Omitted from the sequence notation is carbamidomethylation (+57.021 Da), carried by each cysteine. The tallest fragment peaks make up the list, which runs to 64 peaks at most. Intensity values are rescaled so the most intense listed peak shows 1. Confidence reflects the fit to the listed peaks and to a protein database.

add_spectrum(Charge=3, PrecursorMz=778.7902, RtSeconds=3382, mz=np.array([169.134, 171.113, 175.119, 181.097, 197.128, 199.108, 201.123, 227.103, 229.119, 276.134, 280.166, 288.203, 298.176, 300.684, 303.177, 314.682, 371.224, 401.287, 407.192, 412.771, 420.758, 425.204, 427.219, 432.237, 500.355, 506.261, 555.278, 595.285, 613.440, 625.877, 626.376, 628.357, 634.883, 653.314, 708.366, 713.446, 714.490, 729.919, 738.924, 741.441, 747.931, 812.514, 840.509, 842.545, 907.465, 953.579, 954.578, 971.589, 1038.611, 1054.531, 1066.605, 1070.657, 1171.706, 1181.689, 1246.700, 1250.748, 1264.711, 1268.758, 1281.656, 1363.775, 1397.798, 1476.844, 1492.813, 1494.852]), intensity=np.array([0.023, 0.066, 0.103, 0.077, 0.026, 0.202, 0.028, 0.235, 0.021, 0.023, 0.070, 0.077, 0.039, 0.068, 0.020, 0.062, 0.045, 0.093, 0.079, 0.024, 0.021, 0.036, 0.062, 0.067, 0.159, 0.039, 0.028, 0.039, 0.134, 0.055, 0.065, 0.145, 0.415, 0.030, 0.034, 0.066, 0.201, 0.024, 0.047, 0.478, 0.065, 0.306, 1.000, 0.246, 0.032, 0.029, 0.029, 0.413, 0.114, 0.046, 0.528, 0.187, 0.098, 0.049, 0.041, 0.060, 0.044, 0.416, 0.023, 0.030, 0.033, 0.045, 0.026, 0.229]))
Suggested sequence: RFQPVLVPEPTVEQTIVILR
Probability correct: 99%
Modified residues: none
Theoretical neutral mass: 2333.3471 Da
Mass error: +0.7 ppm
Share of listed intensity explained: 94%
Bond coverage: 16 of 19
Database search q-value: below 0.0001
Protein's organism: Cupriavidus necator
Fragment matches:
  175.119 y1
  288.203 y2
  401.287 y3
  500.355 y4
  613.440 y5
  714.490 y6
  842.545 y7
  971.589 y8
  1070.657 y9
  1171.706 y10
  1268.758 y11
  634.883 y11^2+
  1397.798 y12
  1494.852 y13
  747.931 y13^2+
  432.237 b3
  628.357 b5
  314.682 b5^2+
  741.441 b6
  371.224 b6^2+
  840.509 b7
  420.758 b7^2+
  1066.605 b9
  1264.711 b11
  1363.775 b12
  1492.813 b13
  412.771 y7-18^2+
  953.579 y8-18
  1250.748 y11-18
  625.877 y11-18^2+
  1476.844 y13-18
  738.924 y13-18^2+
  1246.700 b11-18
  713.446 a6
  812.514 a7
  1038.611 a9
  169.134 internal PV-28
  171.113 internal PT-28
  181.097 internal PT-18
  197.128 internal PV
  199.108 internal PT
  201.123 internal TV
  227.103 internal PE
  229.119 internal VE
  276.134 internal FQ
  280.166 internal PTV-18
  298.176 internal PTV
  425.204 internal PEPT
  427.219 internal EPTV
  555.278 internal PTVEQ
  653.314 internal PEPTVE
  626.376 y11-18^2+ M+1
  954.578 y8-18 M+1

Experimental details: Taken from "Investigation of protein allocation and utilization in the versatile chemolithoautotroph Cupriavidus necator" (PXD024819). Sampled organism(s): Cupriavidus necator H16. Experimental condition: strain: H16 (DSM 428); genome: GCA_000009285.2; material: whole cells; setting: chemostat steady state; medium: minimal medium, ammonium limitation (fructose carbon source); dilution rate: 0.25 per hour. Proteolysis: trypsin. For these measurements the instrument was Q Exactive HF and fragmentation was done by HCD.